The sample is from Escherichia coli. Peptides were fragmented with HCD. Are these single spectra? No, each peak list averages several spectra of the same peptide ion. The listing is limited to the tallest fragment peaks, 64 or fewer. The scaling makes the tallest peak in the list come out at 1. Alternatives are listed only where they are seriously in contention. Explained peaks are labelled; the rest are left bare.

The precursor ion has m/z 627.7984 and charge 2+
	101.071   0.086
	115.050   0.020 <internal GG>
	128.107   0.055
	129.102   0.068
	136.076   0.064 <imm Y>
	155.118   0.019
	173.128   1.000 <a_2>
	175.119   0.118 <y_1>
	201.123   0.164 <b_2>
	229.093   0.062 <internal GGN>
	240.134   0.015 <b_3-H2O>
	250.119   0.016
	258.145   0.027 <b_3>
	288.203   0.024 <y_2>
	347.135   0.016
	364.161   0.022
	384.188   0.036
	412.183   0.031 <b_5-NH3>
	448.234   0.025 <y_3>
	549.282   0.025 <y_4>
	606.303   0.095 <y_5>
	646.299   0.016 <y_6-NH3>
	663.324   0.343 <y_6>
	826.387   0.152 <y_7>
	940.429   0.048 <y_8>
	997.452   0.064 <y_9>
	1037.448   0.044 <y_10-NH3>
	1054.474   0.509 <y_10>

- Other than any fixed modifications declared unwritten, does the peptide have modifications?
  Yes, this peptide has carbamidomethylation on C10.

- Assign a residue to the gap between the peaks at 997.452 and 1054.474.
  A gap of 57.022 fits glycine (G), residue mass 57.021.

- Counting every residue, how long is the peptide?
  Residues: 12.

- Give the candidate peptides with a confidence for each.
  TVGGNYGGTC[+57.0215]LR
Probability correct: 99%
Other possibilities: none close

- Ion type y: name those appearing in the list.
  y1, y2, y3, y4, y5, y6, y7, y8, y9 and y10.

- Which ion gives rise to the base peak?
  At m/z 173.128: a_2, corresponding to the first 2 residues (TV), charge 1+, minus CO.

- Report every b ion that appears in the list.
  b2 and b3.